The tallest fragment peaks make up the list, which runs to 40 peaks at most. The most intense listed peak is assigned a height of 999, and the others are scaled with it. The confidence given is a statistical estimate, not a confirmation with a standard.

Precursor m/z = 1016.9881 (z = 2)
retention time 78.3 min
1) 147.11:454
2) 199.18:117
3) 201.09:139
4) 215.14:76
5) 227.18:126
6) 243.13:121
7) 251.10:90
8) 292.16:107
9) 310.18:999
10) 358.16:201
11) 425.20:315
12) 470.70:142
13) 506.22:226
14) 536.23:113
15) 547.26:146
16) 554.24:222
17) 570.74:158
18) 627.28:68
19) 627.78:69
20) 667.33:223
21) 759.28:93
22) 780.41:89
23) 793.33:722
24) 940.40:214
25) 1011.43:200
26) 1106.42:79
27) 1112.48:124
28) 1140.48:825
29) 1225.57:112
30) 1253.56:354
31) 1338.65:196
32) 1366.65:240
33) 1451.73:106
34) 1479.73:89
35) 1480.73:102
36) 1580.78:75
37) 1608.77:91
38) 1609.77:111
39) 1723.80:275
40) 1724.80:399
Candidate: [Carbamidomethyl]-RGFEMDFAELLLEDYK, 0.40; RGFE[Carbamidomethyl]MDFAELLLEDYK, 0.15
The fragments leave the site open.
Precursor neutral mass: 2031.962 Da
Annotated peaks under the best match: 147.11: y1 | 310.18: y2 | 425.20: y3 | 554.24: y4 | 667.33: y5 | 780.41: y6 | 547.26: b4 | 793.33: b6 | 940.40: b7 | 1011.43: b8 | 506.22: b8++ | 1140.48: b9 | 570.74: b9++ | 1253.56: b10 | 627.28: b10++ | 1366.65: b11 | 1479.73: b12 | 1608.77: b13 | 1723.80: b14 | 292.16: y2-H2O | 536.23: y4-H2O | 1338.65: y11-NH3 | 1112.48: a9 | 1225.57: a10 | 1451.73: a12 | 1580.78: a13 | 199.18: int. LL-CO | 201.09: int. AE | 215.14: int. EL-CO | 227.18: int. LL | 243.13: int. EL | 358.16: int. LED | 627.78: b10++ isotope | 1480.73: b12 isotope | 1609.77: b13 isotope | 1724.80: b14 isotope

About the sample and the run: The specimen is from Escherichia coli. Digestion was done with trypsin. Tandem mass spectra were obtained on Q Exactive by means of HCD fragmentation.